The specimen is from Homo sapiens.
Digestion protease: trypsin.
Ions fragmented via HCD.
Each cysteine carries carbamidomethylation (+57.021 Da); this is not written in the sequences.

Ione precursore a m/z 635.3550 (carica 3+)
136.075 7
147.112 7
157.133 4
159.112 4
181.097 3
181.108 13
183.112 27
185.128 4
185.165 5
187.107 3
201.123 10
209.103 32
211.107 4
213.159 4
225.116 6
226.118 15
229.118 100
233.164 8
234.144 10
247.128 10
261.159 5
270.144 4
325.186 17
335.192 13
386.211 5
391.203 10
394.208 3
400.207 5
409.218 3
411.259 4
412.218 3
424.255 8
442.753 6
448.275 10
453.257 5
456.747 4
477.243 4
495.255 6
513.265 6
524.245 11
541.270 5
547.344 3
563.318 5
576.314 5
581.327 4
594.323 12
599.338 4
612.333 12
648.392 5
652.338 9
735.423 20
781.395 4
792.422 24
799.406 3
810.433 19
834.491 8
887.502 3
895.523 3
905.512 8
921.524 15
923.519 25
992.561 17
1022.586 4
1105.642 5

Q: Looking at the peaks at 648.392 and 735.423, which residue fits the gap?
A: A residue mass of 87.032, that of serine (S), matches the observed gap of 87.031.

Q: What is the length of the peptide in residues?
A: 18 residues long.

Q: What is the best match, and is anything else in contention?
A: HASLDKFLASVSTVLTSK
P(correct): 0.99
Other contenders: none found

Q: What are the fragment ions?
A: 147.112: y1; 181.108: a2; 209.103: b2; 234.144: y2; 335.192: y3; 400.207: b7 2+; 409.218: b4; 448.275: y4; 456.747: b8 2+; 524.245: b5; 547.344: y5; 576.314: b11-H2O 2+; 648.392: y6; 652.338: b6; 735.423: y7; 781.395: b7-H2O; 799.406: b7; 834.491: y8; 921.524: y9; 992.561: y10; 1105.642: y11

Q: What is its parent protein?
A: Hemoglobin subunit alpha (HBA1, P69905), residues 123 to 140.

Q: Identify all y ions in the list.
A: y1, y2, y3, y4, y5, y6, y7, y8, y9, y10 and y11.

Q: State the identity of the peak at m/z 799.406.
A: mz=799.406; ion=b7; description=the first 7 residues (HASLDKF), charge 1+

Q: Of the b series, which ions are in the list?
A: b2, b4, b5, b6, b7 and b8.